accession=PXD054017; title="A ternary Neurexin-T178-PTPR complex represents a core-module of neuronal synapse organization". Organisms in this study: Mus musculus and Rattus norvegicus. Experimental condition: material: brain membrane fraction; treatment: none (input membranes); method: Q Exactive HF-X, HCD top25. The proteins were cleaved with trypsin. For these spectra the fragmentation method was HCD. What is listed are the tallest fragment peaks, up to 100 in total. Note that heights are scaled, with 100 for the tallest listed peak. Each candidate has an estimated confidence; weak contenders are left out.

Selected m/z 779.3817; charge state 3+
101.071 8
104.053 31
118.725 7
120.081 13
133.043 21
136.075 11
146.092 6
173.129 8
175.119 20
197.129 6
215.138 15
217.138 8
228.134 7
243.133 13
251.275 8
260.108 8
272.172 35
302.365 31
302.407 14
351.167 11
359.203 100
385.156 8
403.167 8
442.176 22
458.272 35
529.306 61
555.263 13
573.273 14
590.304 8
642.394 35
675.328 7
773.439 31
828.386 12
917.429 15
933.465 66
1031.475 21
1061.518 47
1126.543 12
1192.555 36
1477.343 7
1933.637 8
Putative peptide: ELC[Carbamidomethyl]GLSSVANLMQC[Carbamidomethyl]MLAVSPR
Certainty: very high, 99%
Runners-up: none
Modifications: carbamidomethylation on C3 and carbamidomethylation on C14 | Calculated mass: 2335.1157 Da | Error: +3.3 ppm | Explained intensity: 82% | Bond coverage: 15 of 20 | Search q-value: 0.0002
Annotation: imm(Q) (101.07); imm(M) (104.05); imm(C(cam)) (133.04); y1 (175.12); a2 (215.14); int NL (228.13); b2 (243.13); int MQ (260.11); y2 (272.17); y3 (359.20); b3-H2O (385.16); b3 (403.17); b4-H2O (442.18); y4 (458.27); y5 (529.31); b5-H2O (555.26); b5 (573.27); y6 (642.39); y7 (773.44); b8-H2O (828.39); b9 (917.43); y8 (933.47); b10 (1031.48); y9 (1061.52); b11-H2O (1126.54); y10 (1192.56)